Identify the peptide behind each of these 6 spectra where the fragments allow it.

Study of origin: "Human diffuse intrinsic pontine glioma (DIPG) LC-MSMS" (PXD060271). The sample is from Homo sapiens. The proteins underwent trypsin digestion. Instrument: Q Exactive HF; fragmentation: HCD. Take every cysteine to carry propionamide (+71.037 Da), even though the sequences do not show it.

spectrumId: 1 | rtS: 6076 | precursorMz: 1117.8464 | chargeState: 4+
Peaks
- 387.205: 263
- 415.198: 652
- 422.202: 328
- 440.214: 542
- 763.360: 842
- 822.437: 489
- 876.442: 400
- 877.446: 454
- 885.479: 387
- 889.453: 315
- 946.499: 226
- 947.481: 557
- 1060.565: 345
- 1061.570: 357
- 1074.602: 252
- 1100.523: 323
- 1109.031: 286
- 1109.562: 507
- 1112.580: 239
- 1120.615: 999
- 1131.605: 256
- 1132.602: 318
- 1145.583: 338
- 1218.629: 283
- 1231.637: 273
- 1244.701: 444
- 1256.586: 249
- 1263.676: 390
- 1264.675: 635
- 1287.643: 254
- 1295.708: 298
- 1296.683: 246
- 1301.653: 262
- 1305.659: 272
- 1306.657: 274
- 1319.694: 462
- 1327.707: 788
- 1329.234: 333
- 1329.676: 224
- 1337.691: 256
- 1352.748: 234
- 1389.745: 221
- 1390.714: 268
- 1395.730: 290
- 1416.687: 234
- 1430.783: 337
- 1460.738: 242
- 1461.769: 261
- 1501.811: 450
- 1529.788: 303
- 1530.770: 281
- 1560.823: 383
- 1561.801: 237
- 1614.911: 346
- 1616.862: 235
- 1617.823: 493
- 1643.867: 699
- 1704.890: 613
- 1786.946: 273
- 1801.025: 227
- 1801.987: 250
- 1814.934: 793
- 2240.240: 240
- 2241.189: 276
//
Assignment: WVEVGNSGVFRPEMLLPM(ox)GLPENVSVIAWGLSLERPTMIK - 0.75; or WVEVGNSGVFRPEM(ox)LLPMGLPENVSVIAWGLSLERPTMIK - 0.10
Localization is not certain.
Source protein: Phenylalanine--tRNA ligase alpha subunit (FARSA, Q9Y285)
Location: 429-468
Ion assignments under the best match: 1074.602 = y9+ | 1244.701 = y11+ | 1430.783 = y12+ | 1501.811 = y13+ | 1614.911 = y14+ | 1801.025 = y16+ | 2240.240 = y20+ | 1120.615 = y20++ | 1327.707 = y24++ | 885.479 = y24+++ | 415.198 = b3+ | 1231.637 = b11+ | 1814.934 = b16+ | 1295.708 = y24-CH4SO++ | 1561.801 = y28-H2O++ | 947.481 = b17-H2O++ | 387.205 = a3+ | 1786.946 = a16+ | 440.214 = internal PENV

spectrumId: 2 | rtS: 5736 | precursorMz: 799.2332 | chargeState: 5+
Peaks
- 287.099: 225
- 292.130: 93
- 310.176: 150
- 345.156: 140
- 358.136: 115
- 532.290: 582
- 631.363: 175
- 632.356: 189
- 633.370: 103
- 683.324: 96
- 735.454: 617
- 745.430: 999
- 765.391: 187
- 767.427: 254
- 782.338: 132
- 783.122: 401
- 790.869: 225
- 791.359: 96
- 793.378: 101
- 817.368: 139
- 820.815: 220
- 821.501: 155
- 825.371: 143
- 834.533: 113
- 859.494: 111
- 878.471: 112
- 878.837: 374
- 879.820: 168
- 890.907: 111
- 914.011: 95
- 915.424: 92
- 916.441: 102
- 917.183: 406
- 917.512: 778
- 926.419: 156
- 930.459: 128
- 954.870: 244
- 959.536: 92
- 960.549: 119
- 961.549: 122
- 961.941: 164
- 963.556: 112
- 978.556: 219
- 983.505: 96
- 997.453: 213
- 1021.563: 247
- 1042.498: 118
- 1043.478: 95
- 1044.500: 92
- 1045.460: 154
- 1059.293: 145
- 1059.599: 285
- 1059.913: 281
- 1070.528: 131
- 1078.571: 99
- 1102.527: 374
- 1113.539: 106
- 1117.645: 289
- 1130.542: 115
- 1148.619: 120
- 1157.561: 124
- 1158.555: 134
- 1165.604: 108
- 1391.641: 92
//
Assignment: DGNASGTTLLEALDCILPPTRPTDKPLRLPLQDVYK - 0.90
Ion assignments: 310.176 = y2+ | 735.454 = y12++ | 1117.645 = y19++ | 745.430 = y19+++ | 783.122 = y20+++ | 820.815 = y21+++ | 878.837 = y22+++ | 917.183 = y23+++ | 954.870 = y24+++ | 978.556 = y25+++ | 1021.563 = y26+++ | 287.099 = b3+ | 358.136 = b4+ | 817.368 = b9+ | 930.459 = b10+ | 1130.542 = b12+ | 961.549 = y16-NH3++ | 917.512 = y23+++ iso1

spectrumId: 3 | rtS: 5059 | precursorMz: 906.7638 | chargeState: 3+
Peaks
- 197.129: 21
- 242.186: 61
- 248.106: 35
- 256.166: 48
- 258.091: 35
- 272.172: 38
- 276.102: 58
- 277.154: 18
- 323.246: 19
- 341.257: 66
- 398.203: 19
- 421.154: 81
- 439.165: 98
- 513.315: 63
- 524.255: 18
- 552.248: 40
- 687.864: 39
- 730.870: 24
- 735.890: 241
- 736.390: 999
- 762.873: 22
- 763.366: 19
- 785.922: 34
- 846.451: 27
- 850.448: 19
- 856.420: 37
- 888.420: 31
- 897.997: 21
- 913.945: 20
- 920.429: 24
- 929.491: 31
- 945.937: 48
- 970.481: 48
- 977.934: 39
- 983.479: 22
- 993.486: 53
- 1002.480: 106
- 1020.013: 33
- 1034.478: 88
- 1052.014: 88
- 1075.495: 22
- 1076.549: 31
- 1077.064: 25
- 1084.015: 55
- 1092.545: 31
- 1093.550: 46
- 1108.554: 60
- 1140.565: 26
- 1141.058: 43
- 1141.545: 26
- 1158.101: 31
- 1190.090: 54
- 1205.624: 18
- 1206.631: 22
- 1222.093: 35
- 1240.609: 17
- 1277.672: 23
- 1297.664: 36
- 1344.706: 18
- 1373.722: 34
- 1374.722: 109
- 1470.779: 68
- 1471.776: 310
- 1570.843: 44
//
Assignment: CTYLVLDEADRM(ox)LDM(ox)GFEPQIR - 0.90
Source protein: Probable ATP-dependent RNA helicase DDX17 (DDX17, Q92841)
Location: 319-340
Ion assignments: 513.315 = y4+ | 846.451 = y7+ | 993.486 = y8+ | 762.873 = y12++ | 920.429 = y15++ | 977.934 = y16++ | 1034.478 = y17++ | 1084.015 = y18++ | 1140.565 = y19++ | 1222.093 = y20++ | 276.102 = b2+ | 439.165 = b3+ | 552.248 = b4+ | 929.491 = y8-CH4SO+ | 730.870 = y12-CH4SO++ | 888.420 = y15-CH4SO++ | 945.937 = y16-CH4SO++ | 1002.480 = y17-CH4SO++ | 1052.014 = y18-CH4SO++ | 1075.495 = y18-NH3++ | 1108.554 = y19-CH4SO++ | 1190.090 = y20-CH4SO++ | 258.091 = b2-H2O+ | 421.154 = b3-H2O+ | 248.106 = a2+ | 524.255 = a4+ | 1141.058 = y19++ iso1

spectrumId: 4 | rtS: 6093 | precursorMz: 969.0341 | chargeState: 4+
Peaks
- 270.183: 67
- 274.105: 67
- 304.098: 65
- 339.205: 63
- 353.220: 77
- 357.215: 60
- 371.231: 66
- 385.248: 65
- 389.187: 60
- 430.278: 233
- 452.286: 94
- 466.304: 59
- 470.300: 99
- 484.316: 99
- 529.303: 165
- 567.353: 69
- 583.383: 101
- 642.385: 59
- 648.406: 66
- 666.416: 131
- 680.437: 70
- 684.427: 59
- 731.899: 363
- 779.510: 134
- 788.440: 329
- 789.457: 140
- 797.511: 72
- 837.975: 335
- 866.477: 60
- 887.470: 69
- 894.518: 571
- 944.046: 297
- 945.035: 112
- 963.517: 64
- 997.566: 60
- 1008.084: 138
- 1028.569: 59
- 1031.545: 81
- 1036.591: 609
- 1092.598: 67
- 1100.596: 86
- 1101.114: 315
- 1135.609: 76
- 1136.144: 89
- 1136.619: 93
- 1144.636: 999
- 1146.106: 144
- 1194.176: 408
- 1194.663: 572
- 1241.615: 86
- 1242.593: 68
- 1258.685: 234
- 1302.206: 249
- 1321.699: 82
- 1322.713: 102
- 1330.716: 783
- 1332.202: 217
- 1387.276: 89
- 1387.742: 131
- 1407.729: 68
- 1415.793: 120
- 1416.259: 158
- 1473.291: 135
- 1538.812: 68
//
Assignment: VVASLLTLMDGIGSEVSEGQVLVLGATNRPHALDAALR - 0.99
Source protein: ATPase family gene 2 protein homolog A (AFG2A, Q8NB90)
Location: 473-510
Ion assignments: 430.278 = y4+ | 866.477 = y8+ | 731.899 = y14++ | 788.440 = y15++ | 837.975 = y16++ | 894.518 = y17++ | 944.046 = y18++ | 1008.084 = y19++ | 1036.591 = y20++ | 1101.114 = y21++ | 1144.636 = y22++ | 1194.176 = y23++ | 1258.685 = y24++ | 1302.206 = y25++ | 1330.716 = y26++ | 887.470 = y26+++ | 1387.276 = y27++ | 1473.291 = y29++ | 1538.812 = y30++ | 270.183 = b3+ | 357.215 = b4+ | 470.300 = b5+ | 583.383 = b6+ | 684.427 = b7+ | 797.511 = b8+ | 1100.596 = b11+ | 1387.742 = y13-H2O+ | 1092.598 = y21-NH3++ | 1135.609 = y22-H2O++ | 1321.699 = y26-H2O++ | 339.205 = b4-H2O+ | 452.286 = b5-H2O+ | 666.416 = b7-H2O+ | 779.510 = b8-H2O+ | 274.105 = internal GSE | 304.098 = internal MDG | 371.231 = internal VASL | 385.248 = internal ASLL

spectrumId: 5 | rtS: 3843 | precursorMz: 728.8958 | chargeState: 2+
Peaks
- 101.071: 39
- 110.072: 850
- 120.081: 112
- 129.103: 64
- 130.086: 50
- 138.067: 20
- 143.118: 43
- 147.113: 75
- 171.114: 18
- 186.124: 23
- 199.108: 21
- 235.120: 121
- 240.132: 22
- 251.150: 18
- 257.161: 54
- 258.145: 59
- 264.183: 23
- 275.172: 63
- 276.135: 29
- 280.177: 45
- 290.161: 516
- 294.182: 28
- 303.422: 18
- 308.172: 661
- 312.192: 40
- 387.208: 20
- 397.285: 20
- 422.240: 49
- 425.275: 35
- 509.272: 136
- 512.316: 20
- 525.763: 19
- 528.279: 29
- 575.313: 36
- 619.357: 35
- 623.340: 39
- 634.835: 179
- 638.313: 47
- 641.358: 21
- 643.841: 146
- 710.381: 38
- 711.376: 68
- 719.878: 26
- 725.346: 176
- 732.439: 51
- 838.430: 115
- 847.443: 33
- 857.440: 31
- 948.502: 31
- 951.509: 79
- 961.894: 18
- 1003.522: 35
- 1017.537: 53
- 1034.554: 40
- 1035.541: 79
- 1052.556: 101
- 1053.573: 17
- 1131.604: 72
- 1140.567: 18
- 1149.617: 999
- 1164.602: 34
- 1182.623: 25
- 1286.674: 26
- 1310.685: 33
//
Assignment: GIHPTIISESFQK - 0.99
Source protein: T-complex protein 1 subunit delta (CCT4, P50991)
Location: 127-139
Ion assignments: 147.113 = y1+ | 275.172 = y2+ | 422.240 = y3+ | 509.272 = y4+ | 638.313 = y5+ | 725.346 = y6+ | 838.430 = y7+ | 951.509 = y8+ | 1052.556 = y9+ | 1149.617 = y10+ | 575.313 = y10++ | 1286.674 = y11+ | 643.841 = y11++ | 171.114 = b2+ | 308.172 = b3+ | 619.357 = b6+ | 732.439 = b7+ | 948.502 = b9+ | 1035.541 = b10+ | 1182.623 = b11+ | 1310.685 = b12+ | 129.103 = y1-H2O+ | 130.086 = y1-NH3+ | 257.161 = y2-H2O+ | 258.145 = y2-NH3+ | 1034.554 = y9-H2O+ | 1131.604 = y10-H2O+ | 634.835 = y11-H2O++ | 290.161 = b3-H2O+ | 387.208 = b4-H2O+ | 1017.537 = b10-H2O+ | 1164.602 = b11-H2O+ | 143.118 = a2+ | 280.177 = a3+ | 719.878 = prec-H2O++ | 199.108 = internal PT | 235.120 = internal HP | 251.150 = internal IH | 276.135 = internal FQ | 294.182 = internal PTI-H2O | 312.192 = internal PTI | 425.275 = internal PTII | 101.071 = immonium Q | 110.072 = immonium H | 120.081 = immonium F

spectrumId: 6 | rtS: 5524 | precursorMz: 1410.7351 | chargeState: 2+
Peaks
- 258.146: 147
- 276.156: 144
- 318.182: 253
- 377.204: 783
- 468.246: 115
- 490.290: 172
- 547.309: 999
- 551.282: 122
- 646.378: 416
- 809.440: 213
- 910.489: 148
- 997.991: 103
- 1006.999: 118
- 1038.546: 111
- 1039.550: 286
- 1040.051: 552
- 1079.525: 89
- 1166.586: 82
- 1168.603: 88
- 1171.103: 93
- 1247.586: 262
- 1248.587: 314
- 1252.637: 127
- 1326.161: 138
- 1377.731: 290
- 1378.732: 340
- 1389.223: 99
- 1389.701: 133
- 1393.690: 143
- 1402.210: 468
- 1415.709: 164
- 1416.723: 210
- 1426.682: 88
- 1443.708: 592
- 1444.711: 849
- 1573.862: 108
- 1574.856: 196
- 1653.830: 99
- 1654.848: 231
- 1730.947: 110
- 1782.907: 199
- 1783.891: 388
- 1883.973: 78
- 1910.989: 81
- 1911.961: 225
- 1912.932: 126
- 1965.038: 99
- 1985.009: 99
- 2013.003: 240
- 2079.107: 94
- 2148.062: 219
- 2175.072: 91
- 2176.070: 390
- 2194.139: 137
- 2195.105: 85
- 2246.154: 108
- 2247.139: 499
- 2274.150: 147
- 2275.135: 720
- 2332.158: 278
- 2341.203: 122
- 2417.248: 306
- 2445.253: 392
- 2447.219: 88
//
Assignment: GLFYFDNSFRPVPLEQTYVGITEK - 0.90
Source protein: U5 small nuclear ribonucleoprotein 200 kDa helicase (SNRNP200, O75643)
Location: 672-695
Ion assignments: 276.156 = y2+ | 377.204 = y3+ | 490.290 = y4+ | 547.309 = y5+ | 646.378 = y6+ | 809.440 = y7+ | 910.489 = y8+ | 1038.546 = y9+ | 1377.731 = y12+ | 1573.862 = y14+ | 1039.550 = y18++ | 318.182 = b3+ | 1247.586 = b10+ | 1443.708 = b12+ | 1653.830 = b14+ | 2175.072 = b18+ | 258.146 = y2-H2O+ | 1426.682 = b12-NH3+ | 997.991 = b17-NH3++ | 1079.525 = b18-NH3++ | 1415.709 = a12+ | 1402.210 = prec-NH3++ | 468.246 = internal PLEQ | 1040.051 = y18++ iso1 | 1248.587 = b10+ iso1 | 1378.732 = y12+ iso1 | 1416.723 = a12+ iso1 | 1444.711 = b12+ iso1 | 1574.856 = y14+ iso1